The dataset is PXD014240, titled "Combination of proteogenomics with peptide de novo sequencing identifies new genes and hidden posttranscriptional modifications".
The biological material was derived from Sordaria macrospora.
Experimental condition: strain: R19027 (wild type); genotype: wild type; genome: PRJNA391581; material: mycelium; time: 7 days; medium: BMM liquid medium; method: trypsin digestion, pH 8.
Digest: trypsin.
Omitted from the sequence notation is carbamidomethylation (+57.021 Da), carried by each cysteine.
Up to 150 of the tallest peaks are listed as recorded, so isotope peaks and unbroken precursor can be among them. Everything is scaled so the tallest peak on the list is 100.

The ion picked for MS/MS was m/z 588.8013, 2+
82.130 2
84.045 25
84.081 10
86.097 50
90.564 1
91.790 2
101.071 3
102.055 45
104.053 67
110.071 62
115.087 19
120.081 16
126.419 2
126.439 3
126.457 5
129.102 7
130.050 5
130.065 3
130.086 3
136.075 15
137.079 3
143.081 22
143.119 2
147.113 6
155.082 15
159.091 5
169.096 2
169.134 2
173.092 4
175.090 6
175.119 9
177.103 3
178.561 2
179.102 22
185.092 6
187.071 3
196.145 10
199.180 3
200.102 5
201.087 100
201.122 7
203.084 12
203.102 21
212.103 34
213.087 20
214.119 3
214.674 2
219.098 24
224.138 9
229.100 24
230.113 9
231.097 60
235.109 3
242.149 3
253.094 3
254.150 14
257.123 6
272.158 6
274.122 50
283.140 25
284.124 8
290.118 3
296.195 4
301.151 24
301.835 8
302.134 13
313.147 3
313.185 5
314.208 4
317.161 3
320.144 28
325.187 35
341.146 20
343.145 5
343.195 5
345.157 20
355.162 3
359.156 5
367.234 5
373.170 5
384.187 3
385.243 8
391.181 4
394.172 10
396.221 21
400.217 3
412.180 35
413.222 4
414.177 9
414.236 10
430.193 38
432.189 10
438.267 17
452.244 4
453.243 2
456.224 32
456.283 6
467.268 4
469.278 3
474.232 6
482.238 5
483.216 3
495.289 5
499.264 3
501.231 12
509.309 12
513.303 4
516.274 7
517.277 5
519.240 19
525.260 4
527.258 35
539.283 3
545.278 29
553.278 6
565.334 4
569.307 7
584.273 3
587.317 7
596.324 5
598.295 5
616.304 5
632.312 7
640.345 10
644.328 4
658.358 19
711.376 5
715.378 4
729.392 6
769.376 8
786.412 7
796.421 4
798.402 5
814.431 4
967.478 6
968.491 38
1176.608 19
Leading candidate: AAMASLIAGATEA (prob. 99%)
Modified residues: none
Explained intensity: 48%
Backbone bonds with an ion: 10 of 12
Source protein: Uncharacterized protein (SMACR_04299, A0A8S9A4A4)
Location: 167-179
Taxon: Sordaria macrospora
Observed mass: 1175.588 Da
Termini: one end was not made by the enzyme
Order taken from the database: E12-A13
Labelled peaks: [(219.098, "y2"), (320.144, "y3"), (391.181, "y4"), (519.240, "y6"), (143.081, "b2"), (274.122, "b3"), (345.157, "b4"), (432.189, "b5"), (545.278, "b6"), (658.358, "b7"), (729.392, "b8"), (786.412, "b9"), (201.087, "y2-H2O"), (302.134, "y3-H2O"), (373.170, "y4-H2O"), (430.193, "y5-H2O"), (501.231, "y6-H2O"), (814.431, "y9-H2O"), (414.177, "b5-H2O"), (527.258, "b6-H2O"), (640.345, "b7-H2O"), (711.376, "b8-H2O"), (115.087, "a2"), (317.161, "a4"), (517.277, "a6"), (200.102, "int(AGA)"), (212.103, "int(GAT-H2O)"), (230.113, "int(GAT)"), (242.149, "int(IAG)"), (254.150, "int(ASL-H2O)"), (272.158, "int(ASL)"), (290.118, "int(MAS)"), (296.195, "int(SLI-H2O)"), (301.151, "int(AGAT)"), (313.185, "int(IAGA)"), (314.208, "int(SLI)"), (359.156, "int(GATE)"), (385.243, "int(ASLI)"), (84.045, "imm. E-H2O"), (86.097, "imm. L/I"), (102.055, "imm. E"), (104.053, "imm. M")]